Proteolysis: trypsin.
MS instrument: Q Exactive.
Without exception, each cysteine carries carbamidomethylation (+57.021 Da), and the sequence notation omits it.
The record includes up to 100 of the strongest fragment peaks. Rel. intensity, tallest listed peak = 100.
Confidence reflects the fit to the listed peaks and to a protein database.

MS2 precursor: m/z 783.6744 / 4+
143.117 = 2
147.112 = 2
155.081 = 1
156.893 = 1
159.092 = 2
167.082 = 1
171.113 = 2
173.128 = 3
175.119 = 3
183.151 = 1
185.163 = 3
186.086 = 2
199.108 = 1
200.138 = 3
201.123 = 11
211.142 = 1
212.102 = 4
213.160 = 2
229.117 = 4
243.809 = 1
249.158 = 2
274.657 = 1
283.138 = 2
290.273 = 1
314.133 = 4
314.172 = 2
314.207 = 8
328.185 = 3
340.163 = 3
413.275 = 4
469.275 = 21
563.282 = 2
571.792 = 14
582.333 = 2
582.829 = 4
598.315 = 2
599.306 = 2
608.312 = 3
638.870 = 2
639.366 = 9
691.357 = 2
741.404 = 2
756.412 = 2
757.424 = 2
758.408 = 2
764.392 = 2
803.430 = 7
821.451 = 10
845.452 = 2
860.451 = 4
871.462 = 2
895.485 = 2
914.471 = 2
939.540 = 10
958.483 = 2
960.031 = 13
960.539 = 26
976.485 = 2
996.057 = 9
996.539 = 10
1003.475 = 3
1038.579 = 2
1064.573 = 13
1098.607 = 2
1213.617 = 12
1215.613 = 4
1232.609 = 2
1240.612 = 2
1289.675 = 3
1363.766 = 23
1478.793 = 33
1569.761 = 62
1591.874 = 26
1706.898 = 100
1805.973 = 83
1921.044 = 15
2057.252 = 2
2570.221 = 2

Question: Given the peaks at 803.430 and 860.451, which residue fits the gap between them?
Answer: A residue mass of 57.021, that of glycine (G), matches the observed gap of 57.021.

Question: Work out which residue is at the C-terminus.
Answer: Lysine, K.

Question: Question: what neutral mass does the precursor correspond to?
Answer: The calculation (m/z − 1.00728) × 4 returns 3130.668 Da.

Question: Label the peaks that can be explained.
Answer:
147.112 → y1 +K
469.275 → y5
821.451 → y9
1064.573 → y11 +SR
582.333 → y12++ +V
638.870 → y13++ +L
1363.766 → y14 +S
1478.793 → y15 +D
1591.874 → y16 +L
1706.898 → y17 +D
1805.973 → y18 +V
960.031 → y19++ +L
803.430 → b7
860.451 → b8 +G
571.792 → b11++ +PNA
1213.617 → b12 +A
200.138 → y2-H2O
201.123 → y2-NH3
563.282 → b11-NH3++
143.117 → int LG-CO
155.081 → int GP
171.113 → int LG
185.163 → int LV-CO
186.086 → int NA
199.108 → int TP
212.102 → int PN
213.160 → int LV
229.117 → int DL
283.138 → int PNA
314.133 → int PES
328.185 → int LVD
340.163 → int GPNA
960.539 → y19++ 13C

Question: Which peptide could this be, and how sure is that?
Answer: KTPESFLGPNAALVDLDSLVSRPGPTPPGAK
P(correct): 99%

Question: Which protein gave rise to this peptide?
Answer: Epsin-1 (EPN1, Q9Y6I3), residues 469 to 499.